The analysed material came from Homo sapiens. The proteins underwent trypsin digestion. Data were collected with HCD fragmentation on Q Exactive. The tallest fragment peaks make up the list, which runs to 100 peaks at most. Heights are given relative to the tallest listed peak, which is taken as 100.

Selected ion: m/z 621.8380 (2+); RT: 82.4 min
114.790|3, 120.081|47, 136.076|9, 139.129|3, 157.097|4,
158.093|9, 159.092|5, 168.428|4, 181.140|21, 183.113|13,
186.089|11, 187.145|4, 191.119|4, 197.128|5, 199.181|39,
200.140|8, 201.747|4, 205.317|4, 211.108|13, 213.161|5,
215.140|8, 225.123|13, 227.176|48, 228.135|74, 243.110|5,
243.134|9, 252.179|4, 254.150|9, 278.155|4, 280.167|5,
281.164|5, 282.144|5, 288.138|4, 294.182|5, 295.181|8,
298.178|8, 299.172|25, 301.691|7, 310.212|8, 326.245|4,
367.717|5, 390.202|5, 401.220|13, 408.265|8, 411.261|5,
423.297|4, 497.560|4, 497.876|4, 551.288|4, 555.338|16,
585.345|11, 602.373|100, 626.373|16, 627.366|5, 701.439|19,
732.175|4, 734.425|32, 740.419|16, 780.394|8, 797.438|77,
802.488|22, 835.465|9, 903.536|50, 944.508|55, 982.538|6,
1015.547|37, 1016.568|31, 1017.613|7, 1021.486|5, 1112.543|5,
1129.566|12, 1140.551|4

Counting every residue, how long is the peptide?
11 residues long.

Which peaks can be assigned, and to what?
y1 +R[Label:13C(6)] = 181.140, y2 +N = 295.181, y3 +L = 408.265, y4 +F = 555.338, y5 +A = 626.373, y6 +N = 740.419, y7 +G = 797.438, y8 +F = 944.508, y9 +A = 1015.547, b2 +LN = 228.135, b3 +A = 299.172, y2-NH3 = 278.155, b2-NH3 = 211.108, b3-H2O = 281.164, b3-NH3 = 282.144, a2 = 200.140, internal-NA-CO = 158.093, internal-NA = 186.089, internal-GNA = 243.110, immonium F = 120.081

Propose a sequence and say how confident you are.
* LNAFGNAFLNR[Label:13C(6)] - 0.99

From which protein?
EH domain-containing protein 3 (EHD3, Q9NZN3), residues 125 to 135 (other genes whose proteins hold it: 1).

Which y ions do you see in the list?
y1, y2, y3, y4, y5, y6, y7, y8 and y9.